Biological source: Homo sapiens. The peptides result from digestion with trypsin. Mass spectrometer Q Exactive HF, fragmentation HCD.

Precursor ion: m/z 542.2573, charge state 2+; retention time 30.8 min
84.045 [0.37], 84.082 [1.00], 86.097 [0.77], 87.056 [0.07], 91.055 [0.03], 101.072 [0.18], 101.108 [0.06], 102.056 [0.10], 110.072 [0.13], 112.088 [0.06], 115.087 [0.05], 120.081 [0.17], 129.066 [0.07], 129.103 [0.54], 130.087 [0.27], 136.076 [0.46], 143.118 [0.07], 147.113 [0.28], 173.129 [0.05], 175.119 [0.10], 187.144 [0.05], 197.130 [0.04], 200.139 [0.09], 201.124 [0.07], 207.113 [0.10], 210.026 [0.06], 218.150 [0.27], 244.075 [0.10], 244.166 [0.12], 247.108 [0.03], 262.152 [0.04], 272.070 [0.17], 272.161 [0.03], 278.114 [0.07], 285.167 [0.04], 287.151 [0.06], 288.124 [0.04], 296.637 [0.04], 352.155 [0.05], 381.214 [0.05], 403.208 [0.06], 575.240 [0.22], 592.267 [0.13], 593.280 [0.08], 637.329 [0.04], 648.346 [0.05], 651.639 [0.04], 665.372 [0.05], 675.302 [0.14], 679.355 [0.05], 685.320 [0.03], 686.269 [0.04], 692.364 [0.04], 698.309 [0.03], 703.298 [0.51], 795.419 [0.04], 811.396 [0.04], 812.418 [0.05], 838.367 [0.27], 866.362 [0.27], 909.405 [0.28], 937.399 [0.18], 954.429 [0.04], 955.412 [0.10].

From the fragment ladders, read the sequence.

Precursor m/z = 542.2573, charge = 2+, neutral mass = 1082.500 Da.

y series, read from the C-terminus, starting from water plus a proton (19.018):
y1 147.113: +128.095 = K
y2 218.150: +71.037 = A
y3 381.214: +163.064 = Y
y5 665.372: +284.158 = a gap (could be Q + R, in either order)
Spacing between the final y ion and MH+: 418.14 = an unassigned stretch

b series, N-terminal residue first, counted from a proton (1.007):
b 272.070: +271.063 = an unassigned stretch
b 575.240: +303.170 = a gap (could be F + R, in either order)
b 703.298: +128.058 = Q
b 866.362: +163.064 = Y
b 937.399: +71.037 = A
How far from the last b ion to MH+ minus water? 128.10 = K

Across the two ladders, b 272.070 to the complement of y 665.372: 147.07 = F
Across the two ladders, b 575.240 to the complement of y 665.372: 156.10 = R

So far the sequence reads <gap 271.063>FRQYAK, with masses in place of the unread parts.

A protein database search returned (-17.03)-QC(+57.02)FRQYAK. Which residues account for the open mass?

271.063 Da is (-17.03)-QC(+57.02), whose residues add up to 271.063.
Whole peptide: calculated 1082.497 Da, measured 1082.500.

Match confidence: very strong, 99%
Fragment assignments: [(84.045, "a1"), (84.082, "K-NH3 immonium"), (101.072, "Q immonium"), (101.108, "K immonium"), (112.088, "R-NH3 immonium"), (120.081, "F immonium"), (129.103, "y1-H2O"), (130.087, "y1-NH3"), (136.076, "Y immonium"), (147.113, "y1"), (200.139, "y2-H2O"), (201.124, "y2-NH3"), (218.150, "y2"), (244.075, "a2"), (272.070, "b2"), (285.167, "internal RQ"), (288.124, "b4++"), (352.155, "b5++"), (381.214, "y3"), (575.240, "b4"), (592.267, "internal C(+57.02)FRQ"), (648.346, "y5-NH3"), (665.372, "y5"), (675.302, "a5"), (686.269, "b5-NH3"), (703.298, "b5"), (795.419, "y6-NH3"), (838.367, "a6"), (866.362, "b6"), (909.405, "a7"), (937.399, "b7")]